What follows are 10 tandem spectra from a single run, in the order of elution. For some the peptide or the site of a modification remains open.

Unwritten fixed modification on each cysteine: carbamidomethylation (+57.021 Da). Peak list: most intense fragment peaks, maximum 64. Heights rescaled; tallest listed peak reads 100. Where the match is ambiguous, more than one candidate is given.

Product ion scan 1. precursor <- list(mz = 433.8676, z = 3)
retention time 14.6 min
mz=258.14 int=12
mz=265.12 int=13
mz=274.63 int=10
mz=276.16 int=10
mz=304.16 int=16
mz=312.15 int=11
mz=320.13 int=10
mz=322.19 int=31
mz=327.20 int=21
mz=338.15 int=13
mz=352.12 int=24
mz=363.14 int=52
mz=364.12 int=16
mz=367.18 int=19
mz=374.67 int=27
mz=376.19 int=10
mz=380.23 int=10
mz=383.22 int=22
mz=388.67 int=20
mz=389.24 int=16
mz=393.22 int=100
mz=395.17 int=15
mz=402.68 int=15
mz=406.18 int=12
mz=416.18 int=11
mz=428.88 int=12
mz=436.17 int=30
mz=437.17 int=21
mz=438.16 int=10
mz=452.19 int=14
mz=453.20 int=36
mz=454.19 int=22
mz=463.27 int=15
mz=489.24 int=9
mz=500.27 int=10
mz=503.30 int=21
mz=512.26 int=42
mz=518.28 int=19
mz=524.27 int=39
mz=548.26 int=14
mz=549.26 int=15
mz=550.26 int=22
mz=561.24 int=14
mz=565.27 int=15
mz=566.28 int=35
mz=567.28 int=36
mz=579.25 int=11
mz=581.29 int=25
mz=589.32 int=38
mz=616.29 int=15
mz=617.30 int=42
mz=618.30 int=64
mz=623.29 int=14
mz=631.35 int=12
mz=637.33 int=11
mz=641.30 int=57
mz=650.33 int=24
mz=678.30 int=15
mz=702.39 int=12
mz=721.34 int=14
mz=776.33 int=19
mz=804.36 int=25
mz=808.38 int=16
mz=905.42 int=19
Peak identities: 393.22 -> y3, 524.27 -> y4, 322.19 -> y2, 581.29 -> y5, 454.19 -> b10++, 550.26 -> y11++, 388.67 -> b9++, 905.42 -> y9, 367.18 -> y11+++, 776.33 -> b9, 808.38 -> y8, 395.17 -> b4, 721.34 -> y7, 561.24 -> b6-H2O, 338.15 -> b3, 579.25 -> b6, 376.19 -> y3-NH3, 320.13 -> b3-H2O
Best hit: AEHGPSAS[Dehydrated]GMAFR
P(correct): 85%

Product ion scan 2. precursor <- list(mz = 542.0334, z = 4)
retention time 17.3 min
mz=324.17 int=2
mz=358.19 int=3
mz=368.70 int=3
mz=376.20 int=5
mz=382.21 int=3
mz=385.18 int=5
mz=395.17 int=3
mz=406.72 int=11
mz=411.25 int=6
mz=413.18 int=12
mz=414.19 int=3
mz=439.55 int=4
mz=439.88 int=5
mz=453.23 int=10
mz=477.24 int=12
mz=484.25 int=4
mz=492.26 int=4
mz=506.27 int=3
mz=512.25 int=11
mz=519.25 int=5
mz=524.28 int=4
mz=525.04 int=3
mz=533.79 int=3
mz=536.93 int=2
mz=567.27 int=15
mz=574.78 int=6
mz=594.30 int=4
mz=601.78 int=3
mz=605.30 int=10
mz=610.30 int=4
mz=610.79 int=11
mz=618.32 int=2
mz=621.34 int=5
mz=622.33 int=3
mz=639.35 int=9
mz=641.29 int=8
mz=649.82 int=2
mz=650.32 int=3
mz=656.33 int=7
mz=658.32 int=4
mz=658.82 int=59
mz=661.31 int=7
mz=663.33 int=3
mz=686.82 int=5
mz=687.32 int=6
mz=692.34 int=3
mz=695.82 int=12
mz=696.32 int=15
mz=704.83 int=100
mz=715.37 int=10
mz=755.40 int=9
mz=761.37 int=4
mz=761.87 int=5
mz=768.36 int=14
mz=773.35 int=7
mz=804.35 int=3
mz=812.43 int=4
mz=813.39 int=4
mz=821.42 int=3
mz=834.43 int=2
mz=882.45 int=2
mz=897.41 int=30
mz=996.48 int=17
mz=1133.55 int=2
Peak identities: 658.82 -> y13++, 477.24 -> y14+++, 453.23 -> y8++, 715.37 -> y14++, 639.35 -> b6, 574.78 -> y11++, 621.34 -> b6-H2O, 439.88 -> y13+++ isotope, 610.30 -> y12++, 439.55 -> y13+++, 524.28 -> b16+++, 812.43 -> b17-H2O++, 601.78 -> y12-NH3++, 368.70 -> b7++, 650.32 -> y13-NH3++, 692.34 -> y6, 382.21 -> internal PGIN, 649.82 -> y13-H2O++
Best hit: EKPGINPLPAGADGRPAGYRE
P(correct): 90%

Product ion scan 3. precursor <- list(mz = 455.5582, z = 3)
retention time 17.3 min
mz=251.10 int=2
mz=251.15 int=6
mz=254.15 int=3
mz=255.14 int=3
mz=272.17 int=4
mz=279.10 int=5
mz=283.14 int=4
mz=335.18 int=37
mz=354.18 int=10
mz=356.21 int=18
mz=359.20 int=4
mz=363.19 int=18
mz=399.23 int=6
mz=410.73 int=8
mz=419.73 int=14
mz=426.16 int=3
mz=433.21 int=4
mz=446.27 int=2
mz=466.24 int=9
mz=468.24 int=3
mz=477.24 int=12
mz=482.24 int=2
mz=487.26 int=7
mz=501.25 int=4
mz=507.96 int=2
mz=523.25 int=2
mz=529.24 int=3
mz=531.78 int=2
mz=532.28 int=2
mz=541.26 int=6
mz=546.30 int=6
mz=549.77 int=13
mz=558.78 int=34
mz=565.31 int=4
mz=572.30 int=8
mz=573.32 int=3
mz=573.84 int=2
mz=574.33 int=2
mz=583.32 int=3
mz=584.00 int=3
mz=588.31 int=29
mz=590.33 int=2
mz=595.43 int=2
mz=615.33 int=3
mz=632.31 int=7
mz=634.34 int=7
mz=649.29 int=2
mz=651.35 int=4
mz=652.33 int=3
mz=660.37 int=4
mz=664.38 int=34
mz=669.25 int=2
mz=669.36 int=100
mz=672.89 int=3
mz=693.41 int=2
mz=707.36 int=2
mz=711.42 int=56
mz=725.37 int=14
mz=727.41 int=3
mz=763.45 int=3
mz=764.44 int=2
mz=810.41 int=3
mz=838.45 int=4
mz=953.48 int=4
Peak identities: 558.78 -> y9++, 588.31 -> y5, 363.19 -> y6++, 725.37 -> y6, 419.73 -> y7++, 549.77 -> y9-H2O++, 477.24 -> y8++, 354.18 -> y6-H2O++, 410.73 -> y7-H2O++, 487.26 -> y4, 632.31 -> y10++, 272.17 -> y2, 359.20 -> y3, 838.45 -> y7, 953.48 -> y8, 468.24 -> y8-H2O++, 255.14 -> y2-NH3, 529.24 -> internal YDLH, 707.36 -> y6-H2O
Best hit: TFYDLHTQSPR
P(correct): 99%

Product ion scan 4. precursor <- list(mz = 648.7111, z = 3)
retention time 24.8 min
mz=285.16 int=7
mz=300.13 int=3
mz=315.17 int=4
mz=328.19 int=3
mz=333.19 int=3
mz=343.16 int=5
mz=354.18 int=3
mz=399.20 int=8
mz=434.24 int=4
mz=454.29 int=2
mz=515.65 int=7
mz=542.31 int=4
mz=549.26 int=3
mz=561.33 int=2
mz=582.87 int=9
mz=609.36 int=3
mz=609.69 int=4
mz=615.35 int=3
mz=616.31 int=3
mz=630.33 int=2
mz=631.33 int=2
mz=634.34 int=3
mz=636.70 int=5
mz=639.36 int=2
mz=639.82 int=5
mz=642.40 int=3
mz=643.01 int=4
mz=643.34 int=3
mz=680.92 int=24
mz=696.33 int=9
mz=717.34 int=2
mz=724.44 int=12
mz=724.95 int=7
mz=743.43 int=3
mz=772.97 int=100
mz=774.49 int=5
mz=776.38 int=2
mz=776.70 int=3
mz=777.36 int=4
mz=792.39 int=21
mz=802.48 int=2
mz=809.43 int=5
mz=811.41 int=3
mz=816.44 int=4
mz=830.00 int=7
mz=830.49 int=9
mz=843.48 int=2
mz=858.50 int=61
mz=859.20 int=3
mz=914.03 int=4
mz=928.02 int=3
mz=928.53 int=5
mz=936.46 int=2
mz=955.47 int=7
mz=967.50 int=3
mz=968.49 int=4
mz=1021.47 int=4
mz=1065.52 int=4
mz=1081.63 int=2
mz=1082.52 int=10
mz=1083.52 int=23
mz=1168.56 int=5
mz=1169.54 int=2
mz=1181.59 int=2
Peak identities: 772.97 -> y15++, 858.50 -> y17++, 680.92 -> y13++, 724.44 -> y14++, 582.87 -> y11++, 399.20 -> b4, 830.00 -> y16++, 285.16 -> b3, 914.03 -> y18-NH3++, 300.13 -> internal QGN, 333.19 -> y3, 642.40 -> y6
Best hit: VQGNPSPVPVIGRPIVGTR selected as M+1
P(correct): 90%

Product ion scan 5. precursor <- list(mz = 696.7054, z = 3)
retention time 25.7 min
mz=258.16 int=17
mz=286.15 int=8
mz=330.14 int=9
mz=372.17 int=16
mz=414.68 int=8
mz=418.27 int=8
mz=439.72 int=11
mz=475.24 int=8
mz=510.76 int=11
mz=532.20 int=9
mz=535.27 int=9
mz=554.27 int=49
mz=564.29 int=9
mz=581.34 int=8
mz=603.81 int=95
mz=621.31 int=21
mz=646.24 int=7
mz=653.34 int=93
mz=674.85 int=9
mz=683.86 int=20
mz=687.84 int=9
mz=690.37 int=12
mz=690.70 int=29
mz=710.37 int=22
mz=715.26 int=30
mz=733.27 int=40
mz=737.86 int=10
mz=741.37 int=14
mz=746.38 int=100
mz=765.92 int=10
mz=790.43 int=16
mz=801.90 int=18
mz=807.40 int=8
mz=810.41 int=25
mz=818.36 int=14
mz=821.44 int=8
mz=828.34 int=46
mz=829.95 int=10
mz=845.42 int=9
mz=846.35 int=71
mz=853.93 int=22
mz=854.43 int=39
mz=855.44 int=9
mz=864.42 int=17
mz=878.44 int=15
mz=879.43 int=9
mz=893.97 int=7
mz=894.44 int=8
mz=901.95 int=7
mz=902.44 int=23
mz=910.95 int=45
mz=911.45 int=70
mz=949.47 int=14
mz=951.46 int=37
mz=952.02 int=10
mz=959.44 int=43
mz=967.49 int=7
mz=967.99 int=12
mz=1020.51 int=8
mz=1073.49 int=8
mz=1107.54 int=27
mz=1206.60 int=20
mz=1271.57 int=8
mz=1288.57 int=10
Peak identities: 690.70 -> precursor-NH3+++, 683.86 -> b13-H2O++, 790.43 -> y8, 690.37 -> precursor-H2O+++, 765.92 -> y15++, 829.95 -> y16++, 821.44 -> y16-NH3++, 418.27 -> y4
Best hit: NADKQGLAELEKSVGELGTK selected as M+1
P(correct): 60%

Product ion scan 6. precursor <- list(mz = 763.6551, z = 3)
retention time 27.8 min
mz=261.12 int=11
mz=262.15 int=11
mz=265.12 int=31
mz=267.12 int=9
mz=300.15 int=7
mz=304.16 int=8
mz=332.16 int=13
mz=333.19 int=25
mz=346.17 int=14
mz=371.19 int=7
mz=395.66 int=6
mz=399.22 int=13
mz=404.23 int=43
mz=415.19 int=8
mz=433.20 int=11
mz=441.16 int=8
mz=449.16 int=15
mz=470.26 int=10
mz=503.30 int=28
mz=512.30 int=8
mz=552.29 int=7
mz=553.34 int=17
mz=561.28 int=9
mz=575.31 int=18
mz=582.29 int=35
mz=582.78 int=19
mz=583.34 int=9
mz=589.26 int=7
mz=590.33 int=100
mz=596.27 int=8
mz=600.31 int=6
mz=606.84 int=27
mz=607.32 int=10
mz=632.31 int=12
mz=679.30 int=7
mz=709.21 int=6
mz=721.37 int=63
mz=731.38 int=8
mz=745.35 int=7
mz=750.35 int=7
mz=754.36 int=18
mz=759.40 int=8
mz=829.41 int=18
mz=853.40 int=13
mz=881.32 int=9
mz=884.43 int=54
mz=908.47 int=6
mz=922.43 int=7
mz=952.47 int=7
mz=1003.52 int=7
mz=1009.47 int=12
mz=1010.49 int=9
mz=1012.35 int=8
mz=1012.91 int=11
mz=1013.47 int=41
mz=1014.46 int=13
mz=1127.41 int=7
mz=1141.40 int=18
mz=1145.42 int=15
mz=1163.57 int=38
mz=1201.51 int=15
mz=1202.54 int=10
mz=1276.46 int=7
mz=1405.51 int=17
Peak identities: 590.33 -> y6, 721.37 -> y7, 884.43 -> y8, 404.23 -> y4, 1013.47 -> y9, 265.12 -> b2, 503.30 -> y5, 333.19 -> y3, 1405.51 -> b12, 1145.42 -> b10, 332.16 -> internal PYA, 1012.91 -> y18++, 261.12 -> internal YP, 262.15 -> y2, 596.27 -> b5, 750.35 -> b7-H2O, 679.30 -> b6-H2O, 1276.46 -> b11, 1127.41 -> b10-H2O
Best hit: TYPYATACCGMEYMSVAASR
P(correct): 99%

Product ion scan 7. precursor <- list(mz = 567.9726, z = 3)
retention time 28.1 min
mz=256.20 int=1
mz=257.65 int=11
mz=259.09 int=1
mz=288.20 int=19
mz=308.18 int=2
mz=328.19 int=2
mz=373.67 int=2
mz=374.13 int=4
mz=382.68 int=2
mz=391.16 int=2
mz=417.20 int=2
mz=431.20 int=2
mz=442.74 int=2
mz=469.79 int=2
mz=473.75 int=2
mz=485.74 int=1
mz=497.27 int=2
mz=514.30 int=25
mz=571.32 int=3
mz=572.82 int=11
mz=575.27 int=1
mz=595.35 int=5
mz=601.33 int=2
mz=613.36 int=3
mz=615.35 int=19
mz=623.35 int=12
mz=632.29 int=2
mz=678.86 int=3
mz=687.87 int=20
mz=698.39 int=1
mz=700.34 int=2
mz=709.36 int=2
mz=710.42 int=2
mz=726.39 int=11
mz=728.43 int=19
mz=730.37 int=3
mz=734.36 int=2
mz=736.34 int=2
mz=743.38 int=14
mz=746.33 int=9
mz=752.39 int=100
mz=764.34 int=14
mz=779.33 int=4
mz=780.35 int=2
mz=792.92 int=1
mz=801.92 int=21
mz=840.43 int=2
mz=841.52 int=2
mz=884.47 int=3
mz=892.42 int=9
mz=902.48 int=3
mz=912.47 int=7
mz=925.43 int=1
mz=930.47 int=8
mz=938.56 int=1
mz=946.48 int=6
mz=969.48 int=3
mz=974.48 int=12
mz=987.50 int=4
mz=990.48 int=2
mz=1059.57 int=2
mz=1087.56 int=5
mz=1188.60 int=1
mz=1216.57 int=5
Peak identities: none made
Best hit: no confident match

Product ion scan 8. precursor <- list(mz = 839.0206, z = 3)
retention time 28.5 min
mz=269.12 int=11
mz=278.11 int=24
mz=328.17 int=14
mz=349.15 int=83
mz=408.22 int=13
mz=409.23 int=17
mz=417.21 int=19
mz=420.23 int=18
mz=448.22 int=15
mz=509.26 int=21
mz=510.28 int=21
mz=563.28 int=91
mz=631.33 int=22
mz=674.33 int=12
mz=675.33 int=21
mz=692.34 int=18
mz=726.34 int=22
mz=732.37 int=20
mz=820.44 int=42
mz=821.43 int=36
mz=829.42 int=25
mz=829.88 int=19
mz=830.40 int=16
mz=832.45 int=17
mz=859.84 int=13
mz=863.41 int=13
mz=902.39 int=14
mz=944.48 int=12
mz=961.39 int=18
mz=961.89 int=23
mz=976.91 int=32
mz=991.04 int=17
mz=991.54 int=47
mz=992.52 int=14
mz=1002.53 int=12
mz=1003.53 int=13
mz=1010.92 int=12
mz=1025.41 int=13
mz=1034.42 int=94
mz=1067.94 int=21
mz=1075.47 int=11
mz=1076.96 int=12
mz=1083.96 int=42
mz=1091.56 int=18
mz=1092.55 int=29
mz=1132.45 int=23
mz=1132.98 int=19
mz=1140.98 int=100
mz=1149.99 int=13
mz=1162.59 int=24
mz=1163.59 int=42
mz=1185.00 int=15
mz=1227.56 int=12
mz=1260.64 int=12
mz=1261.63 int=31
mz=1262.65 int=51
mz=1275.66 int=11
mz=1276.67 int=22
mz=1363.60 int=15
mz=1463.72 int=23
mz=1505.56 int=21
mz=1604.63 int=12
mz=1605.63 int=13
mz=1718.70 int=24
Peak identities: 1140.98 -> y19++, 1034.42 -> y17++, 563.28 -> y5, 349.15 -> b3, 1083.96 -> y18++, 976.91 -> b16++, 1132.45 -> y19-NH3++, 726.34 -> y6, 417.21 -> internal PTFA, 420.23 -> a4, 1363.60 -> y11, 1185.00 -> b20++, 448.22 -> b4, 902.39 -> y15-H2O++, 1025.41 -> b17++, 863.41 -> y7
Best hit: AYNVDMEEAEHSFEHYPTFAQ
P(correct): 90%

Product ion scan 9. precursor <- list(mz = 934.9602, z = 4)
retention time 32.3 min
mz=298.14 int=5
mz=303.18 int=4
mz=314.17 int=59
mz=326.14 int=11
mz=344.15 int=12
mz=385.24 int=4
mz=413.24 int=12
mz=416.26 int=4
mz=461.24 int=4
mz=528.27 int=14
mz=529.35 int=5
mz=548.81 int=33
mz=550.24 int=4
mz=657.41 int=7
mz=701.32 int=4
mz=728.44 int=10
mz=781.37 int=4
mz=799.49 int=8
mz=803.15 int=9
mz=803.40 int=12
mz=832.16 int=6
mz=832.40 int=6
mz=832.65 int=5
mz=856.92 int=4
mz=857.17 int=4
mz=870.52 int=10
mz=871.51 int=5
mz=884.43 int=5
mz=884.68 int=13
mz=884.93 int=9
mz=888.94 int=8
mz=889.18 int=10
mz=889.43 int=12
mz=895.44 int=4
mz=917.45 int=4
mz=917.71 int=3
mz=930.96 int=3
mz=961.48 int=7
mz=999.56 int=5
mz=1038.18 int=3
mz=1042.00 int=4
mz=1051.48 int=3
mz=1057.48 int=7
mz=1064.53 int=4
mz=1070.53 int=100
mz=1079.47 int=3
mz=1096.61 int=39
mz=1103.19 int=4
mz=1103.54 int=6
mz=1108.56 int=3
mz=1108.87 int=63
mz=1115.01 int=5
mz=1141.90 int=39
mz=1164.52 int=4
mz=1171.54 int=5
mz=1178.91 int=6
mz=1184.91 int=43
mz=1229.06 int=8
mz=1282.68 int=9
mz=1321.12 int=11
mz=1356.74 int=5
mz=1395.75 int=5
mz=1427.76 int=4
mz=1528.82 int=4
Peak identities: 1070.53 -> y29+++, 1108.87 -> y30+++, 314.17 -> b3, 1184.91 -> y32+++, 1096.61 -> y10, 1141.90 -> y31+++, 548.81 -> y10++, 528.27 -> b5, 889.43 -> y32++++ 2nd isotope, 344.15 -> internal EVD, 413.24 -> b4, 1321.12 -> b24++, 326.14 -> internal EVD-H2O, 889.18 -> y32++++ isotope, 870.52 -> y8, 728.44 -> y6, 1282.68 -> y12, 888.94 -> y32++++, 799.49 -> y7, 961.48 -> y26+++, 657.41 -> y5, 999.56 -> y9, 529.35 -> y4, 298.14 -> internal PEA, 1395.75 -> y13, 1171.54 -> b21++, 416.26 -> y3, 895.44 -> b17++, 385.24 -> a4, 303.18 -> y2, 781.37 -> b21+++, 1038.18 -> y28+++
Best hit: AIEVDPTEAEAHRDAALCQLELGEPEAAAQLLQR + a sodium ion in place of a proton (+21.982 Da) (site open)
P(correct): 90%

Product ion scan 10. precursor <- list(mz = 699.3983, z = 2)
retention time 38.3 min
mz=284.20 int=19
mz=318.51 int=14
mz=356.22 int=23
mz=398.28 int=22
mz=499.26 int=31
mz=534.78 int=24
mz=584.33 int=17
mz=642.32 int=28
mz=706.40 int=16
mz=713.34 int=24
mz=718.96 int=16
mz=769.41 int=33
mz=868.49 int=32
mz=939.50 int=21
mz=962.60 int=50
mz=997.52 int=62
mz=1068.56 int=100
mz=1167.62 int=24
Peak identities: 1068.56 -> b10, 997.52 -> b9, 769.41 -> b7, 868.49 -> b8, 1167.62 -> b11, 356.22 -> b3
Best hit: ILEVGQEVEAVVL
P(correct): 99%

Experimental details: The sample material stems from Myxococcus xanthus DK 1622. Conditions of this sample: strain: DK1622 background; material: cells. The protein sample was treated with trypsin for digestion. Instrument: Orbitrap Exploris 480, HCD.